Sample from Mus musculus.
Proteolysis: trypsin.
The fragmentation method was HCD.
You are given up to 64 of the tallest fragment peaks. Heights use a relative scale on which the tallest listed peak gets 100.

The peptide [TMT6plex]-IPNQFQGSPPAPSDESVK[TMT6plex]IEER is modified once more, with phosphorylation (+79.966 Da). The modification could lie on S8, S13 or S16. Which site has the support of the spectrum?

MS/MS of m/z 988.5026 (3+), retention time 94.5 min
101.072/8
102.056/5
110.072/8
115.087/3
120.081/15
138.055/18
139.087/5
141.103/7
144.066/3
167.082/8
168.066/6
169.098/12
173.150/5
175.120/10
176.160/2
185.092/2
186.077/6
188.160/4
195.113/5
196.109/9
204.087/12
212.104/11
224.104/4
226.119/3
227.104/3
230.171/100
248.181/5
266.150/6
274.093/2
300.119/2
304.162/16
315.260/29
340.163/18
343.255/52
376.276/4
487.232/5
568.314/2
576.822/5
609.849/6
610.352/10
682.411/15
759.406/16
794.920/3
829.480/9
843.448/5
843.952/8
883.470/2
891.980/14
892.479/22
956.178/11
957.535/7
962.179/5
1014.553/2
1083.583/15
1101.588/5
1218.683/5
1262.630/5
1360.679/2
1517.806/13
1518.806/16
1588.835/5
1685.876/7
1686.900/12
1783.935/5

For y11(2+) at 759.406, y14(2+) at 891.980 and y11 at 1517.806, S8 gives a match and placement on S13 gives none. Supporting ion data: y11(2+) at 759.406, y14(2+) at 891.980 and y11 at 1517.806. Fit: S8, not S16. The answer is S8, corresponding to [TMT6plex]-IPNQFQGS[Phospho]PPAPSDESVK[TMT6plex]IEER.

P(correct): 99%
Peak annotations:
| m/z | ion |
|---|---|
| 101.072 | imm(Q) |
| 102.056 | imm(E) |
| 120.081 | imm(F) |
| 175.120 | y1 |
| 230.171 | intact tag |
| 266.150 | int. PPA |
| 300.119 | int. PSD |
| 304.162 | y2 |
| 315.260 | a1 |
| 340.163 | int. PNQ |
| 343.255 | b1 |
| 487.232 | int. PNQF |
| 609.849 | y8(2+) |
| 682.411 | b4 |
| 759.406 | y11(2+) |
| 794.920 | y12(2+) |
| 829.480 | b5 |
| 843.448 | y13(2+) |
| 843.952 | y13(2+)+i |
| 883.470 | y14-NH3(2+) |
| 891.980 | y14(2+) |
| 892.479 | y14(2+)+i |
| 957.535 | b6 |
| 1014.553 | b7 |
| 1083.583 | b8-H3PO4 |
| 1218.683 | y8 |
| 1517.806 | y11 |
| 1518.806 | y11+i |
| 1588.835 | y12 |
| 1685.876 | y13 |